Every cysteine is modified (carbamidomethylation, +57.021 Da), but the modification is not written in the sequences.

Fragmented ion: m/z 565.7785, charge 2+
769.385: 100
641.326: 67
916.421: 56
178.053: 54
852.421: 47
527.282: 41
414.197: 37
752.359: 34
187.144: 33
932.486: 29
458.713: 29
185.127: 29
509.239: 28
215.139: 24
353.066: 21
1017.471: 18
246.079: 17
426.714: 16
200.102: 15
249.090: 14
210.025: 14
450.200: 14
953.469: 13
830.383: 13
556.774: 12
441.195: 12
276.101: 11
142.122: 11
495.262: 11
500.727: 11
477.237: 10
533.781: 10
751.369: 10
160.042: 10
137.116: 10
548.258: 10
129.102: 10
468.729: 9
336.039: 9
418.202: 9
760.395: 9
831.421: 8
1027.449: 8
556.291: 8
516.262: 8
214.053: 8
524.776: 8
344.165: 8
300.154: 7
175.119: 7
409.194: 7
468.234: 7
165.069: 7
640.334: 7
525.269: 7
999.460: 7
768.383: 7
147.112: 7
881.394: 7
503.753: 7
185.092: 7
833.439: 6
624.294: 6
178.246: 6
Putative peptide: LTM(ox)QNLNDR(+10) (70%); or ITM(ox)QNLNDR(+10) (30%)
The sequence fits with Ile and with Leu.
Neutral mass: 1129.542 Da
Peak annotations, taking the likeliest candidate: y1 at 185.127 | a2 at 187.144 | b2 at 215.139 | internal TM(ox) at 249.090 | internal M(ox)Q at 276.101 | y2 at 300.154 | b3-H2O at 344.165 | y3 at 414.197 | y7-CH4SO++ at 426.714 | y7-NH3++ at 450.200 | y7++ at 458.713 | y8-CH4SO++ at 477.237 | y8-NH3++ at 500.727 | y8++ at 509.239 | y4 at 527.282 | parent-CH4SO++ at 533.781 | parent-H2O++ at 556.774 | y5-NH3 at 624.294 | y5 at 641.326 | y6-H2O at 751.369 | y6-NH3 at 752.359 | y6 at 769.385 | y7-CH4SO at 852.421 | y7 at 916.421 | y8-CH4SO at 953.469 | y8-H2O at 999.460 | y8 at 1017.471

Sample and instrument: Sampled organism(s): Homo sapiens. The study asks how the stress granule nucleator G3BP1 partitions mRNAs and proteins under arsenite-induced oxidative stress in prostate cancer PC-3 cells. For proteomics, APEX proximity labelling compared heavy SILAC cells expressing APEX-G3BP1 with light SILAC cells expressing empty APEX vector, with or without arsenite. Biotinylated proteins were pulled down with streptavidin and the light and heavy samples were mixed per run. Experimental condition: strain: PC-3; material: cells; extract: streptavidin pull-down of APEX-biotinylated proteins; silac mix: light empty-vector APEX control and heavy APEX-G3BP1. Proteins were cut into peptides with trypsin. MS instrument: Orbitrap Fusion Lumos | fragmentation: HCD.